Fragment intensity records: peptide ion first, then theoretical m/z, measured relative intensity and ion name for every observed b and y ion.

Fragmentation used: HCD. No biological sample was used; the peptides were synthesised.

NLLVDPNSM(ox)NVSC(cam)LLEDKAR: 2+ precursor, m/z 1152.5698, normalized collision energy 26
175.119 6 y1
228.134 6 b2
246.156 2 y2
341.218 20 b3
374.251 8 y3
440.287 5 b4
489.278 2 y4
555.314 9 b5
618.321 2 y5
875.417 100 y15²⁺
932.930 17 y16²⁺
982.464 10 y17²⁺
1039.006 11 y18²⁺
1065.514 3 b19²⁺
1091.551 9 y9
1190.620 2 y10
1213.588 2 b11
1460.651 24 b13
1749.826 2 y15

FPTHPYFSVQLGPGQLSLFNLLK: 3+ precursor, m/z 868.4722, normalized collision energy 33
147.113 34 y1
187.144 21 y3²⁺
244.166 11 y4²⁺
245.128 12 b2
260.197 26 y2
483.235 23 b4
487.324 26 y4
489.229 14 b8²⁺
602.793 32 b10²⁺
615.366 60 y11²⁺
634.392 31 y5
743.351 19 b6
834.508 100 y7
890.420 26 b7
947.592 58 y8
977.452 30 b8
1076.520 44 b9
1132.672 32 y10
1204.579 62 b10
1229.725 85 y11
1286.747 61 y12
1317.663 31 b11
1374.684 45 b12

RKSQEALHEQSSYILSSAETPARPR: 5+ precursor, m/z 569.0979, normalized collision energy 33
175.119 3 y1
272.172 4 y2
298.685 4 y5²⁺
315.172 1 b5²⁺
317.510 1 b8³⁺
349.209 10 y6²⁺
350.690 1 b6²⁺
360.525 1 b9³⁺
403.211 3 b10³⁺
413.730 5 y7²⁺
432.221 2 b11³⁺
449.249 12 y8²⁺
461.232 2 b12³⁺
475.762 5 b8²⁺
492.765 29 y9²⁺
499.310 1 y4
536.281 100 y10²⁺
540.283 7 b9²⁺
592.823 66 y11²⁺
596.363 5 y5
604.313 10 b10²⁺
629.337 1 b5
647.829 7 b11²⁺
649.365 11 y12²⁺
691.345 19 b12²⁺
697.410 1 y6
700.374 2 b6
730.896 3 y13²⁺
772.876 28 b13²⁺
813.458 2 b7
817.928 1 y15²⁺
826.453 1 y7
829.418 13 b14²⁺
885.960 1 b15²⁺
950.517 2 b8
984.522 1 y9
1079.559 1 b9

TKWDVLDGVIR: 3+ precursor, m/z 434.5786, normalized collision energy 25
175.119 6 y1
194.139 1 y3²⁺
222.650 1 y4²⁺
230.150 7 b2
266.132 2 b4²⁺
280.164 3 y5²⁺
288.203 21 y2
315.666 3 b5²⁺
336.706 3 y6²⁺
372.208 1 b6²⁺
386.240 1 y7²⁺
387.271 6 y3
416.229 1 b3
429.721 2 b7²⁺
444.293 48 y4
458.232 1 b8²⁺
531.256 15 b4
536.793 1 y9²⁺
559.320 100 y5
600.840 1 y10²⁺
630.325 50 b5
672.404 12 y6
743.409 4 b6
771.472 1 y7
858.436 1 b7
886.499 1 y8
915.457 2 b8
1014.525 1 b9

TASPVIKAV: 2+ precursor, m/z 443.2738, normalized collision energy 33
118.086 8 y1
173.092 98 b2
189.123 7 y2
260.124 18 b3
265.189 2 y5²⁺
313.715 100 y6²⁺
317.218 54 y3
357.177 1 b4
357.231 12 y7²⁺
384.734 1 b8²⁺
430.302 38 y4
456.245 2 b5
529.371 20 y5
569.329 1 b6
626.424 25 y6
713.456 10 y7
768.461 1 b8
784.493 1 y8

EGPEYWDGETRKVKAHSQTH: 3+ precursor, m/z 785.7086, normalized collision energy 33
156.077 81 y1
187.071 7 b2
257.124 29 y2
284.124 18 b3
385.183 7 y3
404.707 3 y7²⁺
413.167 7 b4
472.215 28 y4
576.230 5 b5
609.274 17 y5
646.863 18 y11²⁺
680.311 16 y6
739.895 80 y13²⁺
797.408 54 y14²⁺
808.406 15 y7
890.448 100 y15²⁺
907.474 4 y8
971.980 72 y16²⁺
1036.501 26 y17²⁺
1085.027 8 y18²⁺
1113.538 5 y19²⁺

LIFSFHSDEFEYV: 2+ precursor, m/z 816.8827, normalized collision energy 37
118.086 25 y1
227.175 46 b2
281.150 100 y2
374.244 9 b3
461.276 9 b4
745.403 27 b6
947.462 28 b8
1076.505 64 b9
1223.573 28 b10
1352.616 20 b11

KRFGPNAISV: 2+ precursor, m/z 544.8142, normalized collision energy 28
118.086 6 y1
205.118 68 y2
285.203 5 b2
318.202 5 y3
350.698 4 b6²⁺
386.217 81 b7²⁺
389.239 1 y4
432.272 2 b3
442.759 100 b8²⁺
486.275 47 b9²⁺
489.293 3 b4
586.346 1 b5
657.357 1 y7
700.389 11 b6
771.426 54 b7
804.425 1 y8
884.510 56 b8
960.526 3 y9
971.542 4 b9

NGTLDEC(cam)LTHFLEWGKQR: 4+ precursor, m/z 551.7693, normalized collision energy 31
172.072 22 b2
175.119 8 y1
216.140 1 y3²⁺
244.651 2 y4²⁺
273.119 15 b3
303.178 11 y2
337.690 26 y5²⁺
400.881 8 y9³⁺
402.212 5 y6²⁺
431.272 5 y3
434.563 5 y10³⁺
458.754 5 y7²⁺
472.258 2 y11³⁺
488.294 32 y4
525.601 22 y12³⁺
532.288 16 y8²⁺
568.616 20 y13³⁺
600.817 35 y9²⁺
606.958 100 y14³⁺
644.653 48 y15³⁺
651.341 50 y10²⁺
674.373 34 y5
678.335 3 y16³⁺
697.342 5 y17³⁺
701.327 2 b12²⁺
707.883 38 y11²⁺
787.898 56 y12²⁺
803.416 23 y6
852.420 37 y13²⁺
909.933 77 y14²⁺
916.500 15 y7
966.475 9 y15²⁺
1063.568 13 y8
1200.627 2 y9
1301.675 2 y10

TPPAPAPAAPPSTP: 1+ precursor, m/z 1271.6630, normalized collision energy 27
199.108 1 b2
296.160 1 b3
367.198 3 b4
401.203 2 y4
464.250 2 b5
498.256 100 y5
535.287 7 b6
569.293 5 y6
632.340 1 b7
703.377 11 b8
737.383 31 y8
774.414 79 b9
808.420 1 y9
871.467 7 b10
905.473 19 y10
968.520 1 b11
976.510 1 y11
1055.552 4 b12
1073.563 15 y12
1156.600 20 b13
1170.615 12 y13

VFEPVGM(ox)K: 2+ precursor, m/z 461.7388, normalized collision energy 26
147.113 1 y1
225.623 1 y4²⁺
247.144 75 b2
274.149 9 y5²⁺
294.148 2 y2
338.670 1 y6²⁺
351.170 16 y3
376.187 13 b3
412.205 5 y7²⁺
450.238 4 y4
473.239 1 b4
547.291 100 y5
572.308 1 b5
629.329 1 b6
676.333 59 y6
776.365 1 b7
823.402 26 y7